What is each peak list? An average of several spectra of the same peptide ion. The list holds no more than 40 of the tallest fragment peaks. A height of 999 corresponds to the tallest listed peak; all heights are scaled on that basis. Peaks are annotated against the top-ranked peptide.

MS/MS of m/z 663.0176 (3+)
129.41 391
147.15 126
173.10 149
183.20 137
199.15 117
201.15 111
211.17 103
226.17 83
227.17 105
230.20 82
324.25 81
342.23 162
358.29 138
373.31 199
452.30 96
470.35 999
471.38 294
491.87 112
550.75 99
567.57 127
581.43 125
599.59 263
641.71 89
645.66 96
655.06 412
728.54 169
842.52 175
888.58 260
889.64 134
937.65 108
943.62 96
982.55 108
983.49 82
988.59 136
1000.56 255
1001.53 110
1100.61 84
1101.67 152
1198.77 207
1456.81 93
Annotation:
147.15 → y1
183.20 → b2-H2O
201.15 → b2
373.31 → y3
452.30 → y4-H2O
470.35 → y4
471.38 → y4 isotope
491.87 → y9-H2O²⁺
550.75 → y10²⁺
581.43 → y5-H2O
728.54 → y6
842.52 → y7
888.58 → b8
889.64 → b8 isotope
937.65 → y17²⁺
943.62 → y8
982.55 → y9-H2O
983.49 → y9-H2O isotope
1000.56 → y9
1001.53 → y9 isotope
1456.81 → y13
Peptide call: ISTTKPIFVGTNEEPPEK [0.99]
Modified residues: none
Calculated monoisotopic mass: 1986.0310 Da
Stretches of unproven order: T3-K5, P6-F8, P16-E17

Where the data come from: Derived from Zea mays. The peptide ions were fragmented by HCD. The fragment scans are low resolution (about ±0.5 m/z).